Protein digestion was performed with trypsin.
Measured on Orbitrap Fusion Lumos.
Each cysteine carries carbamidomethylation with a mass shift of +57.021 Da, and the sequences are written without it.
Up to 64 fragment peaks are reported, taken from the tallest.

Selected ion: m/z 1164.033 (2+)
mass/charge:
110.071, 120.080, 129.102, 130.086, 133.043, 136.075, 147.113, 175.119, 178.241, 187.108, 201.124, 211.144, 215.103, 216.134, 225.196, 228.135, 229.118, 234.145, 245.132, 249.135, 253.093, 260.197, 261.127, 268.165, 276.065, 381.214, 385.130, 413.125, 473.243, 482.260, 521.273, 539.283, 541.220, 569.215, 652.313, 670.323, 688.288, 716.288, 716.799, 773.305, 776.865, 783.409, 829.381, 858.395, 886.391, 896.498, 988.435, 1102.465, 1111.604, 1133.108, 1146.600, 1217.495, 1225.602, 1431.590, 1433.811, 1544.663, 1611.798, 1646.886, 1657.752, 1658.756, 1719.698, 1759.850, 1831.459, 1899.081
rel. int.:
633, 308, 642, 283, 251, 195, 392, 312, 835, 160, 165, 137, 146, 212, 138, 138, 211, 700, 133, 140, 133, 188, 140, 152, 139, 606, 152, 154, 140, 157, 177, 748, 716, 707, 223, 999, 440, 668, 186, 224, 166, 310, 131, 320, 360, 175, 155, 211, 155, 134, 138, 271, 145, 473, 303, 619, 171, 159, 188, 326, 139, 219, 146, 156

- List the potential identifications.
  GVCDHFGLTDDVDLIMGTFSK
ID confidence: 99%

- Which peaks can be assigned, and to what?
  670.323: y6, 539.283: y5, 541.220: a5, 569.215: b5, 234.145: y2, 716.288: b6, 129.102: a2, 110.071: immonium H, 1544.663: b14, 381.214: y3, 1431.590: b13, 688.288: a6, 147.113: y1, 886.391: b8, 1658.756: b15 isotope, 858.395: a8, 783.409: y7, 120.080: immonium F, 130.086: y1-NH3, 1217.495: b11, 133.043: immonium C(cam), 773.305: b7, 652.313: y6-H2O, 216.134: y2-H2O, 229.118: internal DL, 1102.465: b10, 1657.752: b15, 521.273: y5-H2O, 896.498: y8, 1611.798: y15, 201.124: internal DL-CO, 187.108: internal DV-CO, 482.260: y4, 413.125: internal CDH, 215.103: internal DV, 1225.602: y11, 473.243: internal DLIM, 276.065: internal CD, 245.132: internal IM, 253.093: internal DH, 829.381: b15++

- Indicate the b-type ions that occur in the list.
  b5, b6, b7, b8, b10, b11, b13, b14 and b15.

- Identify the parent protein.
  8-amino-7-oxononanoate synthase (PIOMA14_I_0560, A0A0S3UHR4), residues 239 to 259 (not unique: other genes encoding it, 8).